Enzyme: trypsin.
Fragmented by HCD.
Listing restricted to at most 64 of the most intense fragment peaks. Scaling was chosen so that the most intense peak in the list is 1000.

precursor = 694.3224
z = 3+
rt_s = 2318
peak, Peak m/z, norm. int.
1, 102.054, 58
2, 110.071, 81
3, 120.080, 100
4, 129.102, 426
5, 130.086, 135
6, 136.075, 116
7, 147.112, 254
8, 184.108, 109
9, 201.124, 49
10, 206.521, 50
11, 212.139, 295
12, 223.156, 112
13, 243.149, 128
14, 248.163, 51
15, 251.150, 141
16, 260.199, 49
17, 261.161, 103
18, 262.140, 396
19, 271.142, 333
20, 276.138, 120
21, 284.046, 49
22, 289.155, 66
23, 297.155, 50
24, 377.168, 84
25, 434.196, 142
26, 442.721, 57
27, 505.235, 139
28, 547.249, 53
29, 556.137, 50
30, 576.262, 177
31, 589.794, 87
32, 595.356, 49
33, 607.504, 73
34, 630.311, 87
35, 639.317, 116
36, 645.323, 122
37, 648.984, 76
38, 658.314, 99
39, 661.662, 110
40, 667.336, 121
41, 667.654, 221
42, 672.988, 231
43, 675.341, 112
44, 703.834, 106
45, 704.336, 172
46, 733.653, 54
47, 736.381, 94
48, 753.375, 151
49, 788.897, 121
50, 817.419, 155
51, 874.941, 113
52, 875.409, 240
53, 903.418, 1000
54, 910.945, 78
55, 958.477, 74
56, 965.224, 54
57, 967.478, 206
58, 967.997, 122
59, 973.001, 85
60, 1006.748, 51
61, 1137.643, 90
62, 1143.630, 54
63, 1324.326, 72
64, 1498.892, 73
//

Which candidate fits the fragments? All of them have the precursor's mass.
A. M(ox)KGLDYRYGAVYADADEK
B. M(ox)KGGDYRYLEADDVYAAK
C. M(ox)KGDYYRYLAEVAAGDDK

C, M(ox)KGDYYRYLAEVAAGDDK. How many b and y ions does each candidate match? 4 for A, 5 for B and 13 for C.

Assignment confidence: secure, 99%
Assignments: imm(E) 102.054, y1-H2O 129.102, y1-NH3 130.086, imm(Y) 136.075, y1 147.112, b2-CH4SO 212.139, y2 262.140, b2 276.138, y3 377.168, y4 434.196, y5 505.235, b8²⁺ 547.249, y6 576.262, y12-H2O²⁺ 645.323, y7-NH3 658.314, y7 675.341, b11²⁺ 703.834, b11²⁺+i 704.336, y9 875.409, y16²⁺ 903.418, y17-H2O²⁺ 958.477, y17²⁺ 967.478